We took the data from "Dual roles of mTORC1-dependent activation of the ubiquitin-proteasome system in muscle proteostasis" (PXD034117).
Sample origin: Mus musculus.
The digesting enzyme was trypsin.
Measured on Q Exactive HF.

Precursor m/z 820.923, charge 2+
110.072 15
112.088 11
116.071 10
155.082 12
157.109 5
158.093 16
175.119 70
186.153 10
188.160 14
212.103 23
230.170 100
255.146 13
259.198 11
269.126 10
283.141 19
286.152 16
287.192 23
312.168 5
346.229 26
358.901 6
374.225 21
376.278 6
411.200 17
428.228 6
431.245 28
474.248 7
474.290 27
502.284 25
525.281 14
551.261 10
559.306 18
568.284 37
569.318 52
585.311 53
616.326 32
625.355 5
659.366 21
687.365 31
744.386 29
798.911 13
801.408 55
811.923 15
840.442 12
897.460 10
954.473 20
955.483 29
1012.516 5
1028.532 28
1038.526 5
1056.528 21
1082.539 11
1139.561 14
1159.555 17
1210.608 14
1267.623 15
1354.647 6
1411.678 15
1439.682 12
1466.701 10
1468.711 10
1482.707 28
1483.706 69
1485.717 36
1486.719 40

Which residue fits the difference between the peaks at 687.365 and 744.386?
The match is glycine (G): gap 57.021, residue mass 57.021.

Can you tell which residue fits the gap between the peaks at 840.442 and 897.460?
The spacing comes out at 57.018. That corresponds to glycine (G), residue mass 57.021.

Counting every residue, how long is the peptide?
It contains 18 residues.

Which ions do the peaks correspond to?
230.170: whole tag; 175.119: y1; 801.408: b9; 585.311: y6; 568.284: y6-NH3; 616.326: b6; 687.365: b7; 744.386: b8; 955.483: b11; 1028.532: a12; 431.245: b3; 474.290: a4; 346.229: a2; 502.284: b4; 212.103: int. GGP; 287.192: b1; 659.366: a7; 1056.528: b12; 374.225: b2; 954.473: y11; 283.141: int. AGGP; 559.306: b5; 411.200: int. PGGAQ; 158.093: y1-NH3; 286.152: y2-NH3; 1267.623: b15; 811.923: precursor-H2O++; 1139.561: y14; 1210.608: b14; 840.442: y9; 155.082: int. GP; 259.198: a1; 1082.539: y13; 112.088: immonium R-NH3; 269.126: int. GGPG; 897.460: y10; 1354.647: y17; 1038.526: b12-H2O; 157.109: y1-H2O

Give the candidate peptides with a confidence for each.
(tmt)-GSGAGGAGGPGTPGGAQR
Confidence: almost certain

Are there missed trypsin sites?
No site was missed.

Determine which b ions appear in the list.
b1, b2, b3, b4, b5, b6, b7, b8, b9, b11, b12, b14 and b15.

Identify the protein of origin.
Ras-interacting protein 1 (Rasip1, Q3U0S6), residues 97 to 114.

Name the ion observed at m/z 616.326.
At m/z 616.326: b6, corresponding to the first 6 residues (GSGAGG), charge 1+.